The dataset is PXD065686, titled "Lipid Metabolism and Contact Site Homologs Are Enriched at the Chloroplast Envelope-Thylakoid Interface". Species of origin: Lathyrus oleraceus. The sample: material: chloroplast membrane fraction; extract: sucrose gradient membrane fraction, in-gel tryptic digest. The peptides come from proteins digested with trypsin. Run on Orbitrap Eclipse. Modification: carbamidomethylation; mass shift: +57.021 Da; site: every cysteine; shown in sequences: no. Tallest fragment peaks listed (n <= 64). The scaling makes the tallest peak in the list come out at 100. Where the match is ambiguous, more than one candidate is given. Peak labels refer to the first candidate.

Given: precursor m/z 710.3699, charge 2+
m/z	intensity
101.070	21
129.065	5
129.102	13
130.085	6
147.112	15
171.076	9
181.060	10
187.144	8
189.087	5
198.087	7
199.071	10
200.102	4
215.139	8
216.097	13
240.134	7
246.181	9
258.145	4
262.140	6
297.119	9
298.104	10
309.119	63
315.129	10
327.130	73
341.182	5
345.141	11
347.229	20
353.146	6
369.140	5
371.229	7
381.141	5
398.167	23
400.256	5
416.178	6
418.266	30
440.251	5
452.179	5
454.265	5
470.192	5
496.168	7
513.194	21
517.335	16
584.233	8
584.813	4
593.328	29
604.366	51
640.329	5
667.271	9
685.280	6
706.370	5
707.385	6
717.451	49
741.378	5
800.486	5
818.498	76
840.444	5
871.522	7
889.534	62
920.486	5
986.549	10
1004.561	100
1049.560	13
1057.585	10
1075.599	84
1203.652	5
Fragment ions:
147.112 y1 +K
246.181 y2 +V
347.229 y3 +T
418.266 y4 +A
517.335 y5 +V
604.366 y6 +S
717.451 y7 +L
818.498 y8 +T
889.534 y9 +A
1004.561 y10 +N(deam)
1075.599 y11 +A
1203.652 y12 +Q
345.141 b3 +ESQ
416.178 b4 +A
129.102 y1-H2O
130.085 y1-NH3
400.256 y4-H2O
800.486 y8-H2O
871.522 y9-H2O
986.549 y10-H2O
1057.585 y11-H2O
593.328 y12-H2O²⁺
199.071 b2-H2O
327.130 b3-H2O
398.167 b4-H2O
513.194 b5-H2O
584.233 b6-H2O
685.280 b7-H2O
189.087 a2
187.144 TL-CO internal
198.087 SQ-H2O internal
200.102 QA internal
215.139 TL internal
216.097 SQ internal
240.134 SVA-H2O internal
258.145 SVA internal
315.129 QAN(deam) internal
371.229 LSVA internal
101.070 immonium Q
ID: ESQAN(deam)ATLSVATVK
Confidence in the match: high, 99%
Chemical formula: C59H102N16O24
Calculated monoisotopic mass: 1418.7253 Da
Mass error: -0.0 ppm
Explained intensity: 80%
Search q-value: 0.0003
From protein: Protein NLRC3 (KIW84_023345, A0A9D4YDX6)
Position in protein: 79-92
Taxon: Pisum sativum
Precursor neutral mass: 1418.725 Da